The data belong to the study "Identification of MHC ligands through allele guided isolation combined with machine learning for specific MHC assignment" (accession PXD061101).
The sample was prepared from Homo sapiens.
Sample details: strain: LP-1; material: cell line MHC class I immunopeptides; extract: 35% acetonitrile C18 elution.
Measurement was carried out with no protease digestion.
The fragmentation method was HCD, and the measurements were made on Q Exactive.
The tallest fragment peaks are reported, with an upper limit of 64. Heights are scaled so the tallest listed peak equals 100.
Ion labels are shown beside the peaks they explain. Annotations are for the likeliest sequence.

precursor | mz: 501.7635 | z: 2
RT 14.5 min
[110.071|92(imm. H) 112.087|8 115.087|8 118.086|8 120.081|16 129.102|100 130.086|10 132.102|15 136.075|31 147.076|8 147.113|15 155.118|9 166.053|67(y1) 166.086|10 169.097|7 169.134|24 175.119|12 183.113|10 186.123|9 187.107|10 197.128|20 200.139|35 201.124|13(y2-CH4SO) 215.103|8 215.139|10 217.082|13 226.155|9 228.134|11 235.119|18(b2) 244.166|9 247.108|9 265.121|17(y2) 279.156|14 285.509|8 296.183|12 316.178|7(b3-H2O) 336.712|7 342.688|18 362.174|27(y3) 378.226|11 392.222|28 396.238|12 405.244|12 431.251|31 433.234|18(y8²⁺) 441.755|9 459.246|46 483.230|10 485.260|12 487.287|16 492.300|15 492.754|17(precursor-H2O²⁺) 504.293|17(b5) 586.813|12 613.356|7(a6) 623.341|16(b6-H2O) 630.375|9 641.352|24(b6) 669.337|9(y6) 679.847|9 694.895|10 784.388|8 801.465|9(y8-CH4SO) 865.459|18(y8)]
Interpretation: HPVLGHPVM(ox)
Est. probability: 99%
Modifications: oxidation on M9
Calculated monoisotopic mass: 1001.5117 Da
Mass error: +0.8 ppm
Explained intensity: 34%
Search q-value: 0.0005
Protein: Type 2 DNA topoisomerase 6 subunit B-like (TOP6BL, Q8N6T0)
Residues: 131-139
Observed mass: 1001.512 Da